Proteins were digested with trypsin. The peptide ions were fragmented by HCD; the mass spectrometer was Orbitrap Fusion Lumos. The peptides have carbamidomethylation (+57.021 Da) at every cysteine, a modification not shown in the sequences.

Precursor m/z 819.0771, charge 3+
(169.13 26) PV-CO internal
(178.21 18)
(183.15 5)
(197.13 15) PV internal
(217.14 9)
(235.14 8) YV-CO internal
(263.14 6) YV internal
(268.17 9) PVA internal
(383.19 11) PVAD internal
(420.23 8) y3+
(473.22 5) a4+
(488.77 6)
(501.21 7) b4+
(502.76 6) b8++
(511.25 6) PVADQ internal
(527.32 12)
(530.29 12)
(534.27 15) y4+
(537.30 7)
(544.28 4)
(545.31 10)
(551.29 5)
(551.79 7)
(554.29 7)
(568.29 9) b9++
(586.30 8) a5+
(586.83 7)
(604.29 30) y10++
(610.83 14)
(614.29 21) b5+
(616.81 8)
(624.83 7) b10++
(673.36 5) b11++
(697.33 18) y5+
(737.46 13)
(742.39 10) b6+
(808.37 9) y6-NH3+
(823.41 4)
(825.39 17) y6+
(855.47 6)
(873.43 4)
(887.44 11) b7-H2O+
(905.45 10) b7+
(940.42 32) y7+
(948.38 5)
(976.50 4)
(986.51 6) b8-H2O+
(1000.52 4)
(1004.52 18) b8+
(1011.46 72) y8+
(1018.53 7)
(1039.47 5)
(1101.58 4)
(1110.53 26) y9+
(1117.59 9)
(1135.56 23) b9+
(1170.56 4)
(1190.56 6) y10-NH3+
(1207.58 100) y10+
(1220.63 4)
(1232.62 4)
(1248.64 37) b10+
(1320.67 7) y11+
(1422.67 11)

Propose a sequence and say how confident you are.
FTDHLKYVMLPVADQYNCIK (prob. 0.99)

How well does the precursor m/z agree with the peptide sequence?
Referenced to the computed m/z of 819.0765, the error is +0.8 ppm.

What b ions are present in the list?
b4, b5, b6, b7, b8, b9, b10 and b11.